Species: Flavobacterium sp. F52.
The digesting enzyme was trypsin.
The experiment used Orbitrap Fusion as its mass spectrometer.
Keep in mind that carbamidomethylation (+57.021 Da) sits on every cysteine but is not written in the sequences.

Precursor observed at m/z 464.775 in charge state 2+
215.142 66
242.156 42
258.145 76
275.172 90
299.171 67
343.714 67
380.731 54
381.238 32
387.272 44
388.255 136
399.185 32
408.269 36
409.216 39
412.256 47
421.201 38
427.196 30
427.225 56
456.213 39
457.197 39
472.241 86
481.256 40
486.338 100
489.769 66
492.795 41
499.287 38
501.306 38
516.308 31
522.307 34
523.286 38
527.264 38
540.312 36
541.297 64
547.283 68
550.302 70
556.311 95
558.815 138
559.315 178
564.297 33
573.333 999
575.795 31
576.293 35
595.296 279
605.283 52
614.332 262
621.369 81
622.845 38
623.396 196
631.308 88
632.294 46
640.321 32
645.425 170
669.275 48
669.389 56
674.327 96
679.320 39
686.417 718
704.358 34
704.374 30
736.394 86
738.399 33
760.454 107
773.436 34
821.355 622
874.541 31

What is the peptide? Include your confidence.
- EIIGQLQK (confidence 99%)

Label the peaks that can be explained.
275.172 = y2, 388.255 = y3, 516.308 = y4, 573.333 = y5, 686.417 = y6, 343.714 = y6++, 541.297 = b5, 258.145 = y2-NH3, 499.287 = y4-NH3, 556.311 = y5-NH3, 669.389 = y6-NH3, 523.286 = b5-H2O, 215.142 = a2, 299.171 = int(IGQ), 412.256 = int(IIGQ)
Likely interfering peptide: FQDQLHHVLVR/3 at m/z 464.59, with 387.272 = y3, 486.338 = y4, 623.396 = y5, 760.454 = y6